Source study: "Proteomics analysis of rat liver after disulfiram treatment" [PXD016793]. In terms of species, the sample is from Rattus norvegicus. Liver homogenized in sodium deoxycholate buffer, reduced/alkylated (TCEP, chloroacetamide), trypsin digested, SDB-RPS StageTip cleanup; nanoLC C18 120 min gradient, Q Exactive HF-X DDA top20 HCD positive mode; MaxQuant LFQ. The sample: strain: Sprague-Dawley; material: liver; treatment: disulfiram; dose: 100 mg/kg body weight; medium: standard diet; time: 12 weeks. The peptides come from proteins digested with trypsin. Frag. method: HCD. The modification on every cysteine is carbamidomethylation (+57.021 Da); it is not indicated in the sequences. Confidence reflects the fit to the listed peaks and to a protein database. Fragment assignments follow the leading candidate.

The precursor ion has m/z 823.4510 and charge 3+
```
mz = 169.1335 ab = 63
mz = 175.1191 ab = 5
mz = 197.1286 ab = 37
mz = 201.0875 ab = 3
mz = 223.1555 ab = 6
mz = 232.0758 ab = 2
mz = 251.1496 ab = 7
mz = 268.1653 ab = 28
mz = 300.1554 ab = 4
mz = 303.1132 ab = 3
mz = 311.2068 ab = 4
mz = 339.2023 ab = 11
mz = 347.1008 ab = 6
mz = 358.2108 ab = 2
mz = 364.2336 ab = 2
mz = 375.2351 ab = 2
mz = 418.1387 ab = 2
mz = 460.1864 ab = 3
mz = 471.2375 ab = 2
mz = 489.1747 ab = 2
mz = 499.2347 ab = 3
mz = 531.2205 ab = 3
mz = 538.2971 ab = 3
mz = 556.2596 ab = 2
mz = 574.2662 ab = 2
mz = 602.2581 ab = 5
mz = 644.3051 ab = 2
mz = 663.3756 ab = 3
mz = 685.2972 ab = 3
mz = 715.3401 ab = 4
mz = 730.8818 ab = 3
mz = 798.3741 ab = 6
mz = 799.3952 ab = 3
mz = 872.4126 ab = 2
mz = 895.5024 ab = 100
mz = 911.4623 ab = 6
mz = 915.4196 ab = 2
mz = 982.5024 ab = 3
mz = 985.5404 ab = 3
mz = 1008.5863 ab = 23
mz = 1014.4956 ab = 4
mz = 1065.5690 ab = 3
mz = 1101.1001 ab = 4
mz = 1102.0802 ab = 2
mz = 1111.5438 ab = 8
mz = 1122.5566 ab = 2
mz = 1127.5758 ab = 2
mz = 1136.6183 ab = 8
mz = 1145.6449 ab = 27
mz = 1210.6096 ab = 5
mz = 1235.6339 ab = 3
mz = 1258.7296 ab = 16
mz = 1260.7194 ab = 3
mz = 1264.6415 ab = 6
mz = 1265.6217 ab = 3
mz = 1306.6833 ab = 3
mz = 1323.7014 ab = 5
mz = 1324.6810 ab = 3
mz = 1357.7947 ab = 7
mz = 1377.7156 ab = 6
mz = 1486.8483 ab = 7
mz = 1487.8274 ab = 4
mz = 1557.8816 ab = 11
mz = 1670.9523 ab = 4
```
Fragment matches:
175.1191 y1
375.2351 y3
538.2971 y4
895.5024 y7
1008.5863 y8
1145.6449 y9
1258.7296 y10
1357.7947 y11
1486.8483 y12
1557.8816 y13
1670.9523 y14
1065.5690 y18^2
1101.1001 y19^2
1136.6183 y20^2
197.1286 b2
268.1653 b3
339.2023 b4
499.2347 b5
556.2596 b6
685.2972 b7
798.3741 b8
911.4623 b9
982.5024 b10
1111.5438 b11
1210.6096 b12
1323.7014 b13
730.8818 b14^2
358.2108 y3-NH3
169.1335 a2
311.2068 a4
471.2375 a5
201.0875 int. AE
223.1555 int. LH-CO
232.0758 int. AC
251.1496 int. LH
300.1554 int. GEL
303.1132 int. AAC
347.1008 int. CGE
364.2336 int. LHI
418.1387 int. ACGE
460.1864 int. CGEL
Peptide call: PVAACGELIAEVLHIPFLYSLR
Estimated probability: 99%
Other possibilities: none
Modifications: only the fixed ones | Intensity explained: 86% | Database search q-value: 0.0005 | Precursor neutral mass: 2467.331 Da | Termini: one end was not made by the enzyme